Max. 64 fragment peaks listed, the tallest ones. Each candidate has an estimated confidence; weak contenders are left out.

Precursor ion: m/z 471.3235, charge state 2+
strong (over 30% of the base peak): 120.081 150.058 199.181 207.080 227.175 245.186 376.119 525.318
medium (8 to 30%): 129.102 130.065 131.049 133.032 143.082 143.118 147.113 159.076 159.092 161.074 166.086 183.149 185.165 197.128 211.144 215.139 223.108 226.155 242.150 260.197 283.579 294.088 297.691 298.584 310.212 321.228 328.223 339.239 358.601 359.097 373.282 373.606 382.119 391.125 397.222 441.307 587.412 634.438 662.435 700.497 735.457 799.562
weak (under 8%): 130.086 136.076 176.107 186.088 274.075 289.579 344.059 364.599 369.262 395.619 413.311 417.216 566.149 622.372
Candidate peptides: {"AAVLTLLIK": "probable, 85%"}
Chemical formula: C45H84N10O11
Theoretical neutral mass: 940.6321 Da
Bonds covered: 6 of 8
Protein match: Lon protease homolog, mitochondrial (Lonp1, Q8CGK3)
Location: 682-690
Organism: Mus musculus
Measured neutral mass: 940.632 Da
Termini: one end was not made by the enzyme
Order not fixed by the main ion series: T5-L6
Marked peaks:
m/z 129.102: y1-H2O
m/z 130.086: y1-NH3
m/z 143.082: b2
m/z 147.113: y1
m/z 242.150: b3
m/z 260.197: y2
m/z 373.282: y3
m/z 587.412: y5
m/z 700.497: y6
m/z 799.562: y7

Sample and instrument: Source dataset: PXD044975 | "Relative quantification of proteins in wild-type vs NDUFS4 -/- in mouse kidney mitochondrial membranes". The specimen is from Mus musculus. The study examines how loss of complex I subunit NDUFS4, in a mouse model of Leigh syndrome, affects complex I structure, assembly and function. This dataset gives label-free relative quantification of proteins in kidney mitochondrial membranes from wild-type and ndufs4 knockout littermates, with repeated injections of one sample per genotype. The protease used was trypsin. Measured on Q Exactive HF (HCD).